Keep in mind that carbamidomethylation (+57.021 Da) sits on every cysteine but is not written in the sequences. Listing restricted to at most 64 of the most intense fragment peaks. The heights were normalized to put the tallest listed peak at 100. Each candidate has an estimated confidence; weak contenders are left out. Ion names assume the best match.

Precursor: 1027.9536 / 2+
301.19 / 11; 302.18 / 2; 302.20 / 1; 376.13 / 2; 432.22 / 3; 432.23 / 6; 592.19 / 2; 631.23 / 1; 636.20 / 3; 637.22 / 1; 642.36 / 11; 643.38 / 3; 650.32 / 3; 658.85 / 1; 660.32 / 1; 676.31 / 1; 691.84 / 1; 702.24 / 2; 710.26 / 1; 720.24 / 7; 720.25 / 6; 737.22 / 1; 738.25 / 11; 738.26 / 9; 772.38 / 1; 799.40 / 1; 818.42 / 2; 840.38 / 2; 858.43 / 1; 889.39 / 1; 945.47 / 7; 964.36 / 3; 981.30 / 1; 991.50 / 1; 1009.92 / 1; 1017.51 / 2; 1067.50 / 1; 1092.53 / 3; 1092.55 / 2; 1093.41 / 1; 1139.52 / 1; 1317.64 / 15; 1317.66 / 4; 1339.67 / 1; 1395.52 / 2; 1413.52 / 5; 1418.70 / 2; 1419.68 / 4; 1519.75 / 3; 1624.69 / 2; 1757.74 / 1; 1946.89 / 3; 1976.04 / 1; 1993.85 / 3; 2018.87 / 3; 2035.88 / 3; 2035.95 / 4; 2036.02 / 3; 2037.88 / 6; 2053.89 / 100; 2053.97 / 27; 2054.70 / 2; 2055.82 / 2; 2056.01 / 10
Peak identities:
301.19  y3
432.23  y4
642.36  y6
858.43  y8
945.47  y9
1092.53  y10
1317.66  y12
1418.70  y13
1519.75  y14
840.38  y15^2+
376.13  b4
738.26  b7
1413.52  b13
650.32  y12-H2O^2+
720.24  b7-H2O
1093.41  b10-NH3
1395.52  b13-H2O
710.26  a7
Peptide matches:
1) ASCGCTTPQFSTDPIMPGK 99%
Molecular formula: C85H135N23O30S3 | Calculated mass: 2053.8907 Da | Cleavages seen: 10 of 18 | Residues the ladder does not order: A1-G4, P8-Q9, T12-D13, P14-I15, P17-K19

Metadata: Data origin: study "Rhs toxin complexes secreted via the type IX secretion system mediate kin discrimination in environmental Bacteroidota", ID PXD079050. The sample was obtained from Chryseobacterium nematophagum. Overnight culture supernatants were filtered and proteins precipitated with TCA, then digested with trypsin by FASP. Peptides were run by nanoLC on a C18 Aurora column coupled to a timsTOF HT in DDA-PASEF mode. The sample: material: culture supernatant (secreted proteins); genotype: wild type; time: overnight culture; extract: TCA precipitation. enzyme=trypsin. The instrument used was timsTOF HT.